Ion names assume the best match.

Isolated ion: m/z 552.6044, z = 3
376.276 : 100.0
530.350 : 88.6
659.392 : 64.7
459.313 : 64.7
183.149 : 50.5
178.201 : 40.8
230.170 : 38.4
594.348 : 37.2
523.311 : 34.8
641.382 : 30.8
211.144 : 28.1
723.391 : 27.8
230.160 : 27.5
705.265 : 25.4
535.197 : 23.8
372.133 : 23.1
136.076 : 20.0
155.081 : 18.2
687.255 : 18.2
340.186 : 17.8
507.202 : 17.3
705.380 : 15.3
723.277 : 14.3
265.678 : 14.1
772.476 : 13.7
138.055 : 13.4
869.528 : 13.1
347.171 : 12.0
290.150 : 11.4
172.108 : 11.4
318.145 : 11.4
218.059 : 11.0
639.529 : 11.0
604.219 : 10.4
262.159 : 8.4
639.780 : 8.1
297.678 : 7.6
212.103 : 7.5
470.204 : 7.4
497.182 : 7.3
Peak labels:
mz,ion
376.276,y1
523.311,y2
262.159,y2^2+
594.348,y3
297.678,y3^2+
723.391,y4
218.059,b2
372.133,b4
535.197,b5
723.277,b7
459.313,y2-64
230.160,y2-64^2+
530.350,y3-64
265.678,y3-64^2+
659.392,y4-64
705.380,y4-18
772.476,y5-64
869.528,y6-64
604.219,b6-18
705.265,b7-18
507.202,a5
212.103,internal GPG
318.145,internal PGY
340.186,internal PLE
136.076,immonium Y
230.170,whole tag
Putative peptide: C[Carbamidomethyl]GPGYSTPLEAM[Oxidation]K[TMT6plex] [99%]
Modifications: carbamidomethylation on C1, oxidation on M12 and a TMT 6/10/11-plex tag on K13
Chemical formula: C68[13C]4H115N16[15N]O23S2
Cleavages seen: 8 of 12
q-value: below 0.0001
From protein: Methanethiol oxidase (Selenbp1, P17563)
Neutral mass: 1654.791 Da
Residues whose order the peaks leave open: C1-G2, P3-G4, S6-T7, P8-L9

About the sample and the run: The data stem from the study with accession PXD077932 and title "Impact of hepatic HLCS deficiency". The sample comes from Mus musculus. Sample details: run type: fraction series; material: liver; genotype: Hlcs floxed; time: 24 h fasted; tmt mix: eGFP-injected control and iCre-injected Hlcs liver knockout; fraction: 23. Digestion: trypsin. Fragmentation: HCD; instrument: Orbitrap Fusion Lumos.